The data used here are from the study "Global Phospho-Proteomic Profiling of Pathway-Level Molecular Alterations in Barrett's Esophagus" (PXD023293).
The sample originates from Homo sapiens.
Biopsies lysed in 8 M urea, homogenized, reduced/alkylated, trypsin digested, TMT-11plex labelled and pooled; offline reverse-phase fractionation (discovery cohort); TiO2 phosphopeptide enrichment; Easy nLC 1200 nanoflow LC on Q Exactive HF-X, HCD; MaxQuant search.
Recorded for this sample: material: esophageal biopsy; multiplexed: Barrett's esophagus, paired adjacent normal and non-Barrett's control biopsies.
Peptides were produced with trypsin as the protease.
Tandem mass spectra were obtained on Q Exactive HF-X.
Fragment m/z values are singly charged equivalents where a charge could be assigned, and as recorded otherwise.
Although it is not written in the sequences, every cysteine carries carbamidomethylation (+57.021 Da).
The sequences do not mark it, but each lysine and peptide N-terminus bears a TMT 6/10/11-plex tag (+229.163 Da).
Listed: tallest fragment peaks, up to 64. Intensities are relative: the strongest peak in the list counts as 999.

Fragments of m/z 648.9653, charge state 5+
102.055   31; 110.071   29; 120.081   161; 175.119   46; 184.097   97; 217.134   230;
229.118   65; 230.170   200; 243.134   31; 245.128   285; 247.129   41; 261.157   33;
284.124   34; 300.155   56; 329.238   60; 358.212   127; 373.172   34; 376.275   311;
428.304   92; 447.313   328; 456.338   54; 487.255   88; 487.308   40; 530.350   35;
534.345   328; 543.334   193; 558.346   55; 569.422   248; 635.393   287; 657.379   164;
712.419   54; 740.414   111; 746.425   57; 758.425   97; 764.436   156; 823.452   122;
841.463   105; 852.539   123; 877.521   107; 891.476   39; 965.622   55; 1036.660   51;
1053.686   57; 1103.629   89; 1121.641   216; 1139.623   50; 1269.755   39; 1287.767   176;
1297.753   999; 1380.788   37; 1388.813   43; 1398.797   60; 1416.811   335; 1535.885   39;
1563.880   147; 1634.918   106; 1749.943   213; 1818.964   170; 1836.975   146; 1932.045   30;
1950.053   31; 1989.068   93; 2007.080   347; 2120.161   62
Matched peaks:
* 376.275 = y1
* 447.313 = y2
* 534.345 = y3
* 635.393 = y4
* 764.436 = y5
* 877.521 = y6
* 1121.641 = y8
* 329.238 = b1
* 428.304 = b2
* 543.334 = b3
* 657.379 = b4
* 758.425 = b5
* 1287.767 = b8
* 1416.811 = b9
* 1563.880 = b10
* 1634.918 = b11
* 1749.943 = b12
* 1836.975 = b13
* 1950.053 = b14
* 2007.080 = b15
* 2120.161 = b16
* 1103.629 = y8-18
* 740.414 = b5-18
* 841.463 = b6-18
* 1269.755 = b8-18
* 1398.797 = b9-18
* 1818.964 = b13-18
* 1932.045 = b14-18
* 1989.068 = b15-18
* 1388.813 = a9
* 1535.885 = a10
* 217.134 = int(PF-28)
* 243.134 = int(LE)
* 245.128 = int(PF)
* 358.212 = int(IPF)
* 373.172 = int(DSLG)
* 487.255 = int(PFLE)
* 487.308 = int(KE)
* 530.350 = int(TAK)
* 558.346 = int(AKE)
* 102.055 = imm E
* 120.081 = imm F
* 230.170 = whole tag
Sequence: VVDNTTAKEFADSLGIPFLETSAK
Probability correct: 0.99
Modifications: only the fixed ones
Formula: C138[13C]12H241N30[15N]3O45
Error: +0.1 ppm
Backbone bonds with an ion: 20 of 23
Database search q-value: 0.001
Observed mass: 3239.790 Da
Stretches of unproven order: T6-K8, P17-F18